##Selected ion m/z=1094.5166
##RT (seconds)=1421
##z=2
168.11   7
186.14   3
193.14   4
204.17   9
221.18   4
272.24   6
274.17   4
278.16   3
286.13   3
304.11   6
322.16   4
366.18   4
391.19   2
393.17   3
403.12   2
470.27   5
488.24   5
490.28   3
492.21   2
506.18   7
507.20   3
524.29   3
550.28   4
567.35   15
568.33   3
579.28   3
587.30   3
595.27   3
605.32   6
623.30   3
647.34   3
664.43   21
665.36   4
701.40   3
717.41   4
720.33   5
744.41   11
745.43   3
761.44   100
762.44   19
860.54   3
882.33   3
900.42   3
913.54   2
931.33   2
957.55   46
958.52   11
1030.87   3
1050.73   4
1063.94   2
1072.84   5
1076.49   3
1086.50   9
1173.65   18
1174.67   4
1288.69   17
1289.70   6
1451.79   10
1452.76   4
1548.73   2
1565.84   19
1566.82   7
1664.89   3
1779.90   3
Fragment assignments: 272.24 [y2+]; 470.27 [y4+]; 567.35 [y5+]; 664.43 [y6+]; 761.44 [y7+]; 860.54 [y8+]; 957.55 [y9+]; 1173.65 [y11+]; 587.30 [y11++]; 1288.69 [y12+]; 1451.79 [y13+]; 1565.84 [y14+]; 1664.89 [y15+]; 1779.90 [y16+]; 221.18 [b2+]; 322.16 [b3+]; 524.29 [b5+]; 623.30 [b6+]; 900.42 [b8+]; 550.28 [y5-NH3+]; 647.34 [y6-NH3+]; 744.41 [y7-NH3+]; 717.41 [y13-H2O++]; 1548.73 [y14-NH3+]; 204.17 [b2-NH3+]; 304.11 [b3-H2O+]; 391.19 [b4-H2O+]; 506.18 [b5-H2O+]; 605.32 [b6-H2O+]; 720.33 [b7-NH3+]; 882.33 [b8-H2O+]; 193.14 [a2+]; 595.27 [a6+]; 568.33 [y5+ M+1]; 665.36 [y6+ M+1]; 745.43 [y7-NH3+ M+1]; 762.44 [y7+ M+1]; 958.52 [y9+ M+1]; 1174.67 [y11+ M+1]; 1289.70 [y12+ M+1]; 1452.76 [y13+ M+1]; 1566.82 [y14+ M+1]
ID: GYTSDVNYDSEPVPPPPTPR
Assignment confidence: 99%
Modifications: none
Molecular formula: C97H142N24O34
Theoretical neutral mass: 2187.0120 Da
Matched intensity: 84%
Cleavages seen: 15 of 19
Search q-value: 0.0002
Protein match: Low-density lipoprotein receptor-related protein 6 (Lrp6, O88572)
Protein's organism: Mus musculus
Neutral mass: 2187.019 Da
Order not shown by the fragments: G1-Y2, S10-E11, P17-T18, P19-R20

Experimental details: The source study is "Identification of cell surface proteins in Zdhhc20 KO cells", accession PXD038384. Material from Mus musculus was analysed. Proteins were subjected to digestion with trypsin. The spectra come from Orbitrap Fusion Lumos, and fragmentation was by HCD. MS2 resolution: low (0.5 m/z tolerance).